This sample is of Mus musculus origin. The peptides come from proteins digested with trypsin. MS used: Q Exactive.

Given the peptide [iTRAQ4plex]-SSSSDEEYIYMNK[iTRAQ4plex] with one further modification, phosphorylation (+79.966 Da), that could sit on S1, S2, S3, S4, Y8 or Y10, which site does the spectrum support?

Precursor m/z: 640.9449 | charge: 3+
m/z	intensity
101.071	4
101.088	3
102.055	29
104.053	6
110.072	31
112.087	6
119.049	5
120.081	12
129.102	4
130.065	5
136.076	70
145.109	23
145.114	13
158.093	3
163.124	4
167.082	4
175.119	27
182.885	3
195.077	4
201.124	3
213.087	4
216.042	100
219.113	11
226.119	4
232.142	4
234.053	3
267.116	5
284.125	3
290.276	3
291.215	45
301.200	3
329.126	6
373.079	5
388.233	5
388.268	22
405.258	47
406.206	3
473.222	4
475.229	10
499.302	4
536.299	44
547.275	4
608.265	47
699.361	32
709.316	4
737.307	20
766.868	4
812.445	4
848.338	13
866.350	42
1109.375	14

Answer: Y8 ([iTRAQ4plex]-SSSSDEEY[Phospho]IYMNK[iTRAQ4plex]). A fit to y4 at 699.361, y5 at 812.445 and b8 at 1109.375 is obtained with Y8 and not with Y10. Placement on Y8 fits b5 at 608.265, b6 at 737.307 and b7 at 866.350; placement on S4 does not. Take b5 at 608.265, b6 at 737.307 and b7 at 866.350: this evidence fits Y8 and not S3.

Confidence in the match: 0.99
Peak identities:
291.215 → y1
405.258 → y2
536.299 → y3
699.361 → y4
812.445 → y5
232.142 → b1
406.206 → b3
608.265 → b5
737.307 → b6
866.350 → b7
1109.375 → b8
388.233 → y2-NH3
475.229 → b4-H2O
848.338 → b7-H2O
709.316 → a6
373.079 → internal EY[Phospho]
102.055 → imm E
104.053 → imm M
136.076 → imm Y
216.042 → imm Y(ph)
145.109 → whole tag